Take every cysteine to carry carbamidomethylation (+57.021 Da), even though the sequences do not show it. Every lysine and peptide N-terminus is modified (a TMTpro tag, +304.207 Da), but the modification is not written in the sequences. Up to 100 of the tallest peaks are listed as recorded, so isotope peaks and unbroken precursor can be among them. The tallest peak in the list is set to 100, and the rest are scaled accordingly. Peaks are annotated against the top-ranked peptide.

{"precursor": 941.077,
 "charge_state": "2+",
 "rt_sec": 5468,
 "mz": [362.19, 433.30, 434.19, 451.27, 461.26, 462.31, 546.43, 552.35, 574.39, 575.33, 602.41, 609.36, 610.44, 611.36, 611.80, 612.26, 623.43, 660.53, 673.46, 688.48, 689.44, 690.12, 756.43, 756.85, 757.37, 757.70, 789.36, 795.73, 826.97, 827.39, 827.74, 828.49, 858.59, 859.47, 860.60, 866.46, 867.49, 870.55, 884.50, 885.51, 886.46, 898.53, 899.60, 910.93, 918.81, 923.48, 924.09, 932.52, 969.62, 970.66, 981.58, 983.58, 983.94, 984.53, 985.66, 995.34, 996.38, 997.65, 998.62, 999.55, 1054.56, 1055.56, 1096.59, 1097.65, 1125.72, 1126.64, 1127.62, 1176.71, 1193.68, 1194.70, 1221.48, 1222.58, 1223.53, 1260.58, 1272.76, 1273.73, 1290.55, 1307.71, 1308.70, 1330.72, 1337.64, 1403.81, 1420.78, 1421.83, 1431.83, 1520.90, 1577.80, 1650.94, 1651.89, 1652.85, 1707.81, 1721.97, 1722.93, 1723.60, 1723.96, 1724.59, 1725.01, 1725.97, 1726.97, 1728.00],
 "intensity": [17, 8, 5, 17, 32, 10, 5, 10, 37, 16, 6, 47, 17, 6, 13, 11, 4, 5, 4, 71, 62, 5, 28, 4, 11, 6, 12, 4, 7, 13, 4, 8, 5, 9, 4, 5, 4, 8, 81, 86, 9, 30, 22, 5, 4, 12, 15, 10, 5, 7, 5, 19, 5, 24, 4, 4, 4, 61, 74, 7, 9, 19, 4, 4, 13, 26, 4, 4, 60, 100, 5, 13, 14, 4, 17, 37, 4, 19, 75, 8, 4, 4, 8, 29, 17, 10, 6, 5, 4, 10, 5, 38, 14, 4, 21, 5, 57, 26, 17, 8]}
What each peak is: b1 362.19 | a2 or y1-H2O 433.30 | y1 451.27 | b2 461.26 | b2 13C 462.31 | a3 546.43 | y2 552.35 | b3 574.39 | b3 13C 575.33 | y3 609.36 | y3 13C 610.44 | a4 660.53 | b4 688.48 | y4 756.43 | y5 827.39 | y6-H2O 866.46 | a6 870.55 | y6 884.50 | b6 898.53 | b6 13C 899.60 | a7 969.62 | y7 983.58 | b7 997.65 | b8 1054.56 | y8 1096.59 | b9 1125.72 | y9-NH3 1176.71 | y9 1193.68 | b10 1272.76 | y10 1307.71 | y11-NH3 1403.81 | y11 1420.78
Suggested sequence: GVINPLVGAFGTK
Chance of being right: 99%
Could also be: none in contention
Molecular formula: C75[13C]14H147N17[15N]4O22; Backbone bonds with an ion: 12 of 12; Organism: Streptomyces formicae; Precursor neutral mass: 1880.139 Da

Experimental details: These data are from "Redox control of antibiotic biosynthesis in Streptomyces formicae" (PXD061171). Species of origin: Streptomyces formicae. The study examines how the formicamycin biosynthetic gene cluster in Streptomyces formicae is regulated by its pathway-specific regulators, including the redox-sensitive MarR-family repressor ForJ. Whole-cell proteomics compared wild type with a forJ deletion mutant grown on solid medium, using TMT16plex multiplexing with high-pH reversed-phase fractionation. Sample details: material: whole-cell biomass; medium: SFM agar; time: 5 days growth. The peptides result from digestion with trypsin. These are CID spectra acquired on Orbitrap Eclipse. Fragment m/z values are accurate only to about 0.5.